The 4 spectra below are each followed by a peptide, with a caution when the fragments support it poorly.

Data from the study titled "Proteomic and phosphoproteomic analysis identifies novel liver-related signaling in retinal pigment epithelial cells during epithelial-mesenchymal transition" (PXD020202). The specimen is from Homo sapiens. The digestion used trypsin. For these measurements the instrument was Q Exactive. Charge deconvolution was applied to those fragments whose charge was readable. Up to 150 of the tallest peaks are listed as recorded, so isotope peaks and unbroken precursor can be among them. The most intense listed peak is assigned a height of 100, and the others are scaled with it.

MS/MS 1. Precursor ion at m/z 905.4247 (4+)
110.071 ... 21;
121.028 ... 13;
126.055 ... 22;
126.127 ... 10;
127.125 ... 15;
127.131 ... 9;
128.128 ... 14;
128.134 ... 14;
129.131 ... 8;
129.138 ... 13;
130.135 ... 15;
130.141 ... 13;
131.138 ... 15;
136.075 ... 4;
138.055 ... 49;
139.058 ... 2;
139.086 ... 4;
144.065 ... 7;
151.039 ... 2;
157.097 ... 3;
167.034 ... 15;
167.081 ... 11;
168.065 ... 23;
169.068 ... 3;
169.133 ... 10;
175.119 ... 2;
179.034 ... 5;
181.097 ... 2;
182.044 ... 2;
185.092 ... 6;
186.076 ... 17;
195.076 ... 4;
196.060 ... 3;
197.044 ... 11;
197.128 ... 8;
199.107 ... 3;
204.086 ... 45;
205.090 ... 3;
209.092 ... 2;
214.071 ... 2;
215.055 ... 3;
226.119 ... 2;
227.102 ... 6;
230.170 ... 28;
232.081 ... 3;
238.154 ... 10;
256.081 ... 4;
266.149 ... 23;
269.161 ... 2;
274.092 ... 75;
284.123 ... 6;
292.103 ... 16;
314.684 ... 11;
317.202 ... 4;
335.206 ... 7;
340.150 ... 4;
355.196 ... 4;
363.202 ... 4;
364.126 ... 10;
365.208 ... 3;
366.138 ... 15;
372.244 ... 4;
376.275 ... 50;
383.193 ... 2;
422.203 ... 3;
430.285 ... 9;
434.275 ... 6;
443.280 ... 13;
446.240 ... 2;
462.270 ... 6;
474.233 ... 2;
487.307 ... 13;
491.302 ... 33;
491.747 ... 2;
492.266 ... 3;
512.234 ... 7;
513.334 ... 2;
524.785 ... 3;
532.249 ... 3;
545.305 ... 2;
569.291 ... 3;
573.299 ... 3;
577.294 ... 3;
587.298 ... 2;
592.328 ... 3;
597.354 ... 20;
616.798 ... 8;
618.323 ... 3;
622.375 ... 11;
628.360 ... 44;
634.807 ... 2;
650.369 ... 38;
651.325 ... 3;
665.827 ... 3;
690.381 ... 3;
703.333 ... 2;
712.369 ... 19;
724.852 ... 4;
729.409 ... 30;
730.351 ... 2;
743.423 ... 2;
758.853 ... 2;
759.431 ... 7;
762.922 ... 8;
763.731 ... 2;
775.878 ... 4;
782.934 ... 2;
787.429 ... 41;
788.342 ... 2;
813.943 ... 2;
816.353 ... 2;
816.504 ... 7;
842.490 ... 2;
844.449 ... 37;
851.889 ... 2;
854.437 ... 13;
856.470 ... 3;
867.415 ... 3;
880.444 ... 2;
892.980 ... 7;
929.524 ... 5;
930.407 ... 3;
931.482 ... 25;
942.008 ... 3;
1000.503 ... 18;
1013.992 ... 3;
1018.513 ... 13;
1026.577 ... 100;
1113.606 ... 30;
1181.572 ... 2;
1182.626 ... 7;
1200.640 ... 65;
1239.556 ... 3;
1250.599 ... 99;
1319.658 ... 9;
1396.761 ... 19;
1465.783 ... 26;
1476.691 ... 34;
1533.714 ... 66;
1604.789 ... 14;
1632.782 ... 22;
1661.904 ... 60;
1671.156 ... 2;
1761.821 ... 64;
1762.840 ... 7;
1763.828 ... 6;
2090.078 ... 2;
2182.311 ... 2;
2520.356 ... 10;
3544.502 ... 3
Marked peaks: 376.28 is y1 | 491.30 is y2 | 628.36 is y3 | 314.68 is y3++ | 729.41 is y4 | 365.21 is y4++ | 842.49 is y5 | 929.52 is y6 | 1026.58 is y7 | 1113.61 is y8 | 1200.64 is y9 | 1396.76 is y11 | 880.44 is y14++ | 587.30 is y14+++ | 317.20 is b1 | 430.29 is b2 | 487.31 is b3 | 650.37 is b4 | 787.43 is b5 | 844.45 is b6 | 931.48 is b7 | 1018.51 is b8 | 1181.57 is b9 | 816.35 is b13++ | 930.41 is b15++ | 1182.63 is y9-H2O | 1465.78 is y12-H3PO4 | 782.93 is y13-H3PO4++ | 1661.90 is y14-H3PO4 | 1000.50 is b8-H2O | 1250.60 is b10-H3PO4 | 1476.69 is b12-H3PO4 | 1533.71 is b13-H3PO4 | 1632.78 is b14-H3PO4 | 1761.82 is b15-H3PO4 | 622.38 is a4 | 759.43 is a5 | 157.10 is GV internal | 167.08 is SP-H2O internal | 169.13 is PV-CO internal | 185.09 is SP internal | 197.13 is PV internal | 199.11 is PE-CO internal | 209.09 is PE-H2O internal | 227.10 is PE internal | 284.12 is PEG internal | 364.13 is PVS[Phospho] internal | 383.19 is PEGV internal | 512.23 is PEGVE internal | 110.07 is Imm-H | 136.08 is Imm-Y | 230.17 is whole tag | 126.13 is reporter ion | 127.13 is reporter ion | 127.13 is reporter ion | 128.13 is reporter ion | 128.13 is reporter ion | 129.13 is reporter ion | 129.14 is reporter ion | 130.14 is reporter ion | 130.14 is reporter ion | 131.14 is reporter ion
Best match: [TMT6plex]-SLGYHGSSYS[Phospho]PEGVEPVS[Phospho]PVSSPSLTHDK[TMT6plex]
Confidence in the match: high, 98%
Explained intensity: 65%

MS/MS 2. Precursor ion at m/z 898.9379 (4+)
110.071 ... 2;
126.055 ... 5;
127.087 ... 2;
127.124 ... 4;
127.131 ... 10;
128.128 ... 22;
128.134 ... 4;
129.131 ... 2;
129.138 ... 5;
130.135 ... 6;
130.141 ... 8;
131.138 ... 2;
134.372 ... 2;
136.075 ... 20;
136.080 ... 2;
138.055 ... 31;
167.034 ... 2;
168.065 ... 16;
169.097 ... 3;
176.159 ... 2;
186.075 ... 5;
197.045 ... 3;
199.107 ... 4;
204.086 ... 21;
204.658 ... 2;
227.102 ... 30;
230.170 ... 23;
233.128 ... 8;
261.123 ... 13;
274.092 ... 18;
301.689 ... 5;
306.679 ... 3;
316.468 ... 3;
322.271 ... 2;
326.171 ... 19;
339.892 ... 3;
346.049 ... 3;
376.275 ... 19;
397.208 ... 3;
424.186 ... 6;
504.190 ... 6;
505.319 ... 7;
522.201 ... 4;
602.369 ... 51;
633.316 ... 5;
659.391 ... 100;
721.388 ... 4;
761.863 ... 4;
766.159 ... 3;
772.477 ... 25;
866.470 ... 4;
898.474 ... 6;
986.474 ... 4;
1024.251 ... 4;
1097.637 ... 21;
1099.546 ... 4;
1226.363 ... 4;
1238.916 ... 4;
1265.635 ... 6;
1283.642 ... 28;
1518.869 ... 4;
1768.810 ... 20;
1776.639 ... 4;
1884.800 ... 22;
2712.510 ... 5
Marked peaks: 376.28 is y1 | 505.32 is y2 | 602.37 is y3 | 301.69 is y3++ | 659.39 is y4 | 772.48 is y5 | 1097.64 is y8 | 986.47 is b7 | 1099.55 is b8 | 1283.64 is b10-H3PO4 | 1884.80 is b14-H2O | 169.10 is AP internal | 199.11 is TP internal | 227.10 is PE internal | 233.13 is PY-CO internal | 261.12 is PY internal | 326.17 is PEV internal | 397.21 is VAPE internal | 424.19 is PYY internal | 522.20 is PC[Carbamidomethyl]YT internal | 110.07 is Imm-H | 136.08 is Imm-Y | 230.17 is whole tag | 127.12 is reporter ion | 127.13 is reporter ion | 128.13 is reporter ion | 128.13 is reporter ion | 129.13 is reporter ion | 129.14 is reporter ion | 130.14 is reporter ion | 130.14 is reporter ion | 131.14 is reporter ion
Best match: [TMT6plex]-ETTSHNSLTT[Phospho]PC[Carbamidomethyl]YTPYYVAPEVLGPEK[TMT6plex]
Confidence in the match: low, 45%
Other possibilities: [TMT6plex]-ETTSHNSLTTPC[Carbamidomethyl]YT[Phospho]PYYVAPEVLGPEK[TMT6plex] (very low, 20%); [TMT6plex]-ETTSHNSLT[Phospho]TPC[Carbamidomethyl]YTPYYVAPEVLGPEK[TMT6plex] (very low, 15%); [TMT6plex]-ETTSHNSLTTPC[Carbamidomethyl]Y[Phospho]TPYYVAPEVLGPEK[TMT6plex] (very low, 5%)
The peaks do not settle the modification site.

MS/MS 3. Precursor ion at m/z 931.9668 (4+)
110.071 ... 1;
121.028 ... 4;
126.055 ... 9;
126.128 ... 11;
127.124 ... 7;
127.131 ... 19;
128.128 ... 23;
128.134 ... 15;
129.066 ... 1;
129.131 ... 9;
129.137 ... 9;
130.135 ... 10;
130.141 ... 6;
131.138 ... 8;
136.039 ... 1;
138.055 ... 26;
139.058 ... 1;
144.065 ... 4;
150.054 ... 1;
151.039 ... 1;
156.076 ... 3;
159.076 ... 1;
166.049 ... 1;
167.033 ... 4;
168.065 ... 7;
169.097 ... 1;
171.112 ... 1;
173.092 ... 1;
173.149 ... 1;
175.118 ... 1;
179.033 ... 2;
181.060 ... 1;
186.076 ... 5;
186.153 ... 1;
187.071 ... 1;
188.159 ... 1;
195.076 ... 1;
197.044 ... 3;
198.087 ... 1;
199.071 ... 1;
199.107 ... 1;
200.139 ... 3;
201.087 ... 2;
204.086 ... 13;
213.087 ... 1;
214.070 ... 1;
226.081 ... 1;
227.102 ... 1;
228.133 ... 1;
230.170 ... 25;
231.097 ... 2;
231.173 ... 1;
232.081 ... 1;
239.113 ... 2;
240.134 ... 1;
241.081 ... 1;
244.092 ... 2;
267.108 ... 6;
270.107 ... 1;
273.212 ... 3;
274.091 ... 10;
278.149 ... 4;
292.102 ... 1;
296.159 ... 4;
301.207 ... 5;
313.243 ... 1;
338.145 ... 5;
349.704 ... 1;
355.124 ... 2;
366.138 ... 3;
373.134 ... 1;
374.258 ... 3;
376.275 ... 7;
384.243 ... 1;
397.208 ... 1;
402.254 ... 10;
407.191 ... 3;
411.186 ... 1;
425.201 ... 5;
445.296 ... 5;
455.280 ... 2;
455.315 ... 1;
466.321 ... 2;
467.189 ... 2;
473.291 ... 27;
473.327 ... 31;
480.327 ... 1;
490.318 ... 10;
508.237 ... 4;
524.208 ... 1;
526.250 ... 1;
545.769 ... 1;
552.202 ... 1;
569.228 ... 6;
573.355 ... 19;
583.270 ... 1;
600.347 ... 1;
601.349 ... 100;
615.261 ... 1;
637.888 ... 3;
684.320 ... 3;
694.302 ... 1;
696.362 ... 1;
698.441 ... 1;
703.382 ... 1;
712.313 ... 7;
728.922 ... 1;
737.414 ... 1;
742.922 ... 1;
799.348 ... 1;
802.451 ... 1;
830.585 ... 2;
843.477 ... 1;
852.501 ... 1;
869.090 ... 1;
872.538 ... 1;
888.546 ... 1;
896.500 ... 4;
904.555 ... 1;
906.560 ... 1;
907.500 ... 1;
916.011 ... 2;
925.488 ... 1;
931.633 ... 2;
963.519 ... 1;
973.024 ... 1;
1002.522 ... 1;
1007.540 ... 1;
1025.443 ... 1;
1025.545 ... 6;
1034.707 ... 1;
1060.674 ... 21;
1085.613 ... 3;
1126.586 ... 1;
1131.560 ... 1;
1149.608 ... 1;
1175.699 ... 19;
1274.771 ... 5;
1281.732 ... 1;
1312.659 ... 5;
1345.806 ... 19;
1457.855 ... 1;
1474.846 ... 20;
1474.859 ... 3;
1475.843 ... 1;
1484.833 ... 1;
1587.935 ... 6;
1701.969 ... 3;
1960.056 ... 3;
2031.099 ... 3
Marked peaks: 376.28 is y1 | 473.33 is y2 | 830.59 is y3 | 466.32 is y4++ | 1060.67 is y5 | 1175.70 is y6 | 1274.77 is y7 | 637.89 is y7++ | 1345.81 is y8 | 1474.85 is y9 | 1587.94 is y10 | 1701.97 is y11 | 916.01 is y12++ | 1960.06 is y13 | 2031.10 is y14 | 301.21 is b1 | 402.25 is b2 | 473.29 is b3 | 601.35 is b4 | 896.50 is b7 | 1025.55 is b8 | 1126.59 is b9 | 1312.66 is b11 | 455.32 is y2-H2O | 728.92 is y9-H2O++ | 907.50 is y12-NH3++ | 384.24 is b2-H2O | 455.28 is b3-H2O | 1007.54 is b8-H2O | 273.21 is a1 | 374.26 is a2 | 445.30 is a3 | 573.36 is a4 | 159.08 is TG internal | 171.11 is AV internal | 173.09 is TA internal | 187.07 is GE internal | 199.11 is PT internal | 200.14 is NI-CO internal | 201.09 is AE internal | 213.09 is TE-H2O internal | 226.08 is EN-H2O internal | 228.13 is NI internal | 231.10 is TE internal | 244.09 is EN internal | 278.15 is PPT-H2O internal | 296.16 is PPT internal | 355.12 is EEN-H2O internal | 373.13 is EEN internal | 425.20 is PPTE internal | 526.25 is PPTET internal | 583.27 is PPTETG internal | 615.26 is PTETGE internal | 703.38 is DETK[TMT6plex] internal | 230.17 is whole tag | 126.13 is reporter ion | 127.12 is reporter ion | 127.13 is reporter ion | 128.13 is reporter ion | 128.13 is reporter ion | 129.13 is reporter ion | 129.14 is reporter ion | 130.14 is reporter ion | 130.14 is reporter ion | 131.14 is reporter ion | 231.17 is whole tag iso1 | 1475.84 is y9 iso1
Best match: [TMT6plex]-ATAQPPTETGESS[Phospho]QAEENIEAVDETK[TMT6plex]PK[TMT6plex]
Confidence in the match: low, 55%
Other possibilities: [TMT6plex]-ATAQPPTETGES[Phospho]SQAEENIEAVDETK[TMT6plex]PK[TMT6plex] (low, 40%)
The peaks do not settle the modification site.

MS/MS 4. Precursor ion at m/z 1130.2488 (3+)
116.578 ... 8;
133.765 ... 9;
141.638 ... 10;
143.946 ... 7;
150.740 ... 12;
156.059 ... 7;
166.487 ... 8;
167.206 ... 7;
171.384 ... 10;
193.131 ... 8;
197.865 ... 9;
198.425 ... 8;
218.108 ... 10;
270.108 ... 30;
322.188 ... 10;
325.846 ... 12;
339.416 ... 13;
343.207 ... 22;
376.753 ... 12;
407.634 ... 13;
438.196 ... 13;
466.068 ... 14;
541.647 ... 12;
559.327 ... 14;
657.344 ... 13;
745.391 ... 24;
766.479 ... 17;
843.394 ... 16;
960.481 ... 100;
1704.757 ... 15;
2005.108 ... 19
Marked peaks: 343.21 is y3 | 657.34 is y6 | 559.33 is b3 | 745.39 is b5 | 960.48 is b8 | 270.11 is GPD internal | 438.20 is PAGPD internal
Best match: [TMT6plex]-TLDGEAGSPAGPDVLPTDGQAAAAQLVAGWPAR
Confidence in the match: low, 60%